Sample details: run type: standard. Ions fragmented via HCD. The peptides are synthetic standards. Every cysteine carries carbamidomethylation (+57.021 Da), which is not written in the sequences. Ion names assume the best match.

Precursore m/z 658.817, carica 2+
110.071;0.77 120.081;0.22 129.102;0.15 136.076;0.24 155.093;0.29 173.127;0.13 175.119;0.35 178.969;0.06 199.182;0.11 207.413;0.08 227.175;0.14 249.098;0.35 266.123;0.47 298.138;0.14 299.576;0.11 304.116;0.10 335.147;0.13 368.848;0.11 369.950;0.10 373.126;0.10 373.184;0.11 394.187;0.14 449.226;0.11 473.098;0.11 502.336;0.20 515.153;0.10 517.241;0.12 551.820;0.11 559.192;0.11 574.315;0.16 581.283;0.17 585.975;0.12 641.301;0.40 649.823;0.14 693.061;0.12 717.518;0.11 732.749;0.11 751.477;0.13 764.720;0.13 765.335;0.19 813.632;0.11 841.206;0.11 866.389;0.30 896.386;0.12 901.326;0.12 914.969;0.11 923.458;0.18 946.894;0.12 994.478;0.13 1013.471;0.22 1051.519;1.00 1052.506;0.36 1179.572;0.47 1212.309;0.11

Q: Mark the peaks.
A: 175.119: y1 +R; 574.315: y4 +VWN; 923.458: y6 +WY; 994.478: y7 +A; 1051.519: y8 +G; 1179.572: y9 +Q; 266.123: b2 +HQ; 394.187: b4 +GA; 249.098: b2-NH3; 649.823: parent-H2O(2+); 110.071: H immonium; 136.076: Y immonium

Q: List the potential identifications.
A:
1) HQGAWYVWNR (confidence 99%)

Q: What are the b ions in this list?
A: b2 and b4.

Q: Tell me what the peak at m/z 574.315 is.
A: Peak at m/z 574.315, assigned y4: the last 4 residues (VWNR), charge 1+.